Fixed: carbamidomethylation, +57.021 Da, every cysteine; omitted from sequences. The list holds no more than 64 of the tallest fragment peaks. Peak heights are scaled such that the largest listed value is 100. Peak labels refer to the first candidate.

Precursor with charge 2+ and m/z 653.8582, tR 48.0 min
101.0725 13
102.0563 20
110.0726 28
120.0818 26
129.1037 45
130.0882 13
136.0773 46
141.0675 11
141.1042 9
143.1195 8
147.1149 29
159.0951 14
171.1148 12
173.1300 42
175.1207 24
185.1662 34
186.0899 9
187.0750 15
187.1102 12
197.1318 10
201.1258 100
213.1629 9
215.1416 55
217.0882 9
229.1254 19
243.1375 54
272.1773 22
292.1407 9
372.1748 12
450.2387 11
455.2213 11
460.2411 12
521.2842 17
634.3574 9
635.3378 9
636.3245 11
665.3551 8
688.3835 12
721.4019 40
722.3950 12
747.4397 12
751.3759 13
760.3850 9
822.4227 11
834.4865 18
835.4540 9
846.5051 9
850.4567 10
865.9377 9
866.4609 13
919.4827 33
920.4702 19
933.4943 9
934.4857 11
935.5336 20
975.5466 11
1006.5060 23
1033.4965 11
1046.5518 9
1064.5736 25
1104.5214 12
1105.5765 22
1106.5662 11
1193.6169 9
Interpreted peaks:
imm. E 102.0563
y1-18 129.1037
y1-17 130.0882
y1 147.1149
a2 215.1416
b2 243.1375
b3 372.1748
y4 450.2387
b4-18 455.2213
y5 521.2842
y6 634.3574
y7 721.4019
y8 834.4865
y9 935.5336
y10-18 1046.5518
y10 1064.5736
y11 1193.6169
Candidate: IEETISIAMATK, probability 0.99
Modifications: none; Molecular formula: C56H99N13O20S; Cleavage: one end was not made by the enzyme; Residues the ladder does not order: M9-T11

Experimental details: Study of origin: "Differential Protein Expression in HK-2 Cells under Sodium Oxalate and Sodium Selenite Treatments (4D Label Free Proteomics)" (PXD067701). Sample: Homo sapiens. Sample details: strain: HK-2; material: cells. The proteins were cleaved with trypsin. Instrument: Q Exactive (fragmentation by HCD).